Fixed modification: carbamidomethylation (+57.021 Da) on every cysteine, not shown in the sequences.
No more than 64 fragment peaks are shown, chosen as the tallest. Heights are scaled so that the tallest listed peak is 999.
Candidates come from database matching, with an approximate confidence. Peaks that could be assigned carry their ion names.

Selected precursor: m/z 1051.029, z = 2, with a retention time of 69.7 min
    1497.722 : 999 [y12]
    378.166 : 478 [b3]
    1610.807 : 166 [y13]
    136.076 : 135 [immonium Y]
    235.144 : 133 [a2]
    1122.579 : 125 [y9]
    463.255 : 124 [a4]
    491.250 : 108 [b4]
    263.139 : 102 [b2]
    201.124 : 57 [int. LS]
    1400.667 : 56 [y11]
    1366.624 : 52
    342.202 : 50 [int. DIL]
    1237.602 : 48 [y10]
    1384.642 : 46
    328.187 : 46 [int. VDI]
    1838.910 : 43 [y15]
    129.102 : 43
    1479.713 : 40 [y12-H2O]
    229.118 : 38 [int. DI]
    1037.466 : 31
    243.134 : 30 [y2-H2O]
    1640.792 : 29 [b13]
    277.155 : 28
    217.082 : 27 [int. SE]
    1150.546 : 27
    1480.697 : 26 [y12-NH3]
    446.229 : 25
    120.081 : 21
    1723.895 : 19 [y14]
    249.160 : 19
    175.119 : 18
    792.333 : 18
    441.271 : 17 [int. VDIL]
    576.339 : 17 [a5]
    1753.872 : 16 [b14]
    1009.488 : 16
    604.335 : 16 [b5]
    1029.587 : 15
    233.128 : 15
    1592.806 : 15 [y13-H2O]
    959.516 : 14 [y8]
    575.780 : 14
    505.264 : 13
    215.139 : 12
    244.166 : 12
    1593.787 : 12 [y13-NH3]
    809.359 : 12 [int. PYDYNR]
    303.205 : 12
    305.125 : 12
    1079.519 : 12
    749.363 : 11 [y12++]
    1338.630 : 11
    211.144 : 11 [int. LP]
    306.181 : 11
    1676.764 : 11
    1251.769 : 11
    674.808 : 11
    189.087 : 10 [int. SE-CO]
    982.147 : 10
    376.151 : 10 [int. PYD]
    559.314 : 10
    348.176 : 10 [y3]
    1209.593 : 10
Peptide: YVDILPYDYNRVELSEI, probability 0.99
Protein: Receptor-type tyrosine-protein phosphatase C (PTPRC, P08575)
Precursor neutral mass: 2100.043 Da

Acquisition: The sample was prepared from Homo sapiens. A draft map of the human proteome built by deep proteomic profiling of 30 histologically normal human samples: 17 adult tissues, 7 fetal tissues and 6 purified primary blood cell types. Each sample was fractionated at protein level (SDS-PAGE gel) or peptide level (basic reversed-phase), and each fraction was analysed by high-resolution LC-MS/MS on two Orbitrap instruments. Sample conditions: clinical group: histologically normal; time: adult; material: natural killer cells; extract: basic reversed-phase peptide fractionation; method: basic reversed-phase fractionation, LTQ Orbitrap Elite; fraction: 03. Method used for fragmentation: HCD.